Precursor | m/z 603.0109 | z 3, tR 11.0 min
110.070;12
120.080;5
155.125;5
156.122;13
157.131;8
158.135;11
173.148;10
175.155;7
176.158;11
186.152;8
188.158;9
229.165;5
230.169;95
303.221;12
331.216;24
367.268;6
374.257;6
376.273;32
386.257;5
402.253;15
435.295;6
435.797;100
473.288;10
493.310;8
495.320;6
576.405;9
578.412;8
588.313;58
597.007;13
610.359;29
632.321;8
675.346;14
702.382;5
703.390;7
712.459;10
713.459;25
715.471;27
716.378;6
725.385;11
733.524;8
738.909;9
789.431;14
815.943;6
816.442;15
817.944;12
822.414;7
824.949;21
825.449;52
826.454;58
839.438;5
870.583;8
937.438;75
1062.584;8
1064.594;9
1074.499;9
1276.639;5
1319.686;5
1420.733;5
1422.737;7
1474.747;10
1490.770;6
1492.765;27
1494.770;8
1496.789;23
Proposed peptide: [+229.1629]-TAADSFDHK[+229.1629]K[+229.1629] [0.99]
Formula: C72[13C]12H134N17[15N]3O23 | Precursor mass error: -7.5 ppm | Share of listed intensity explained: 54% | Bonds covered: 9 of 9 | Measured neutral mass: 1806.011 Da | Order taken from the database: none
Fragment matches:
* 110.070 = H immonium
* 120.080 = F immonium
* 230.169 = whole tag
* 303.221 = a1
* 331.216 = b1
* 367.268 = y2²⁺
* 374.257 = a2
* 376.273 = y1
* 402.253 = b2
* 435.797 = y3²⁺
* 473.288 = b3
* 493.310 = y4²⁺
* 495.320 = internal HK[+229.1629]
* 588.313 = b4
* 597.007 = parent-H2O³⁺
* 610.359 = y6²⁺
* 675.346 = b5
* 703.390 = y8²⁺
* 716.378 = b9²⁺
* 733.524 = y2
* 738.909 = y9²⁺
* 822.414 = b6
* 870.583 = y3
* 937.438 = b7
* 1074.499 = b8

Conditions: Proteins were digested with trypsin. The method of fragmentation was HCD.